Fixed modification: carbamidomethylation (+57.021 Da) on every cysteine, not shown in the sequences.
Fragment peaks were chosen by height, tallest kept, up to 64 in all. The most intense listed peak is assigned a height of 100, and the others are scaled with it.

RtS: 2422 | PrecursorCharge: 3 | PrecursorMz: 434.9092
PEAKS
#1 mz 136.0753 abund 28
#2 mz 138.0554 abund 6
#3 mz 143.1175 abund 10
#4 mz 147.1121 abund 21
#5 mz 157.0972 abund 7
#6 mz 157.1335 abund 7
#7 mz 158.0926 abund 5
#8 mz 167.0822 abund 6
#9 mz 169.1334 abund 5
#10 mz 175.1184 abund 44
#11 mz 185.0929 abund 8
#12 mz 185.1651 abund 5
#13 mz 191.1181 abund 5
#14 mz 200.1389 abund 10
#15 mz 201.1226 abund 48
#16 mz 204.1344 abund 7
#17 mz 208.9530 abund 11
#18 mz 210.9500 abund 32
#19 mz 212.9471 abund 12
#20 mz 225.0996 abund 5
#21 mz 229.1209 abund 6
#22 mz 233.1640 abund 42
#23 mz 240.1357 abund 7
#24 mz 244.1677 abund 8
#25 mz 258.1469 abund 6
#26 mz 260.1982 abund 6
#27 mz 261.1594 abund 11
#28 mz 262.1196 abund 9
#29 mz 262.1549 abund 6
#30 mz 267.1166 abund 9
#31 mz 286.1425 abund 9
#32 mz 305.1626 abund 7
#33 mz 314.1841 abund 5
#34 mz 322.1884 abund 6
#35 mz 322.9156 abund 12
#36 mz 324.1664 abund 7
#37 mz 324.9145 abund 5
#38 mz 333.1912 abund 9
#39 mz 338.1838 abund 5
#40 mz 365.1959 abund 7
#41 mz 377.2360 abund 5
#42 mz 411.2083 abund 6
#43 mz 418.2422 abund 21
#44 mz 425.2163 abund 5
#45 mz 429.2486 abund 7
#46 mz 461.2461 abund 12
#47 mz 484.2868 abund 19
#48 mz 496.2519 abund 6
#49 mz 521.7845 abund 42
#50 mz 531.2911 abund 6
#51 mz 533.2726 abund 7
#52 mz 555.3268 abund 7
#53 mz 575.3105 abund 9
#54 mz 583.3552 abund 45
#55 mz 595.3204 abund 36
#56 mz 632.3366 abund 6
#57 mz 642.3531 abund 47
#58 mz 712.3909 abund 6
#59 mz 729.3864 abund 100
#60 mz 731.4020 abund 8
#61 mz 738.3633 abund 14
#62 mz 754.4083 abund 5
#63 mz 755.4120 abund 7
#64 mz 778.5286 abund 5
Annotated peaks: y_1-17 = 158.0926, y_1 = 175.1184, a_2 = 233.1640, b_2 = 261.1594, int FGG = 262.1196, int GGAK = 314.1841, y_7^2+ = 365.1959, y_4 = 418.2422, y_8^2+ = 429.2486, y_11^2+ = 521.7845, y_5 = 533.2726, y_12^2+ = 595.3204, y_6 = 632.3366, y_7 = 729.3864
Possible peptides:
  IFGGAKPVDTAAR [very strong]
Chemical formula: C58H95N17O17; Calculated monoisotopic mass: 1301.7092 Da; Precursor mass error: -2.6 ppm; Explained intensity: 38%; Bond coverage: 8 of 12; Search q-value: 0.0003; Protein: Eukaryotic translation initiation factor 4B (Eif4b, G3IH96); Cleavage: one end was not made by the enzyme; Residues whose order the peaks leave open: G3-A5, T10-A12

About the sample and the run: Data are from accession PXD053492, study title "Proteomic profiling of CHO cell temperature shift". organism=Cricetulus griseus. The proteins underwent trypsin digestion. The peptide ions were fragmented by HCD; the mass spectrometer was Orbitrap Eclipse.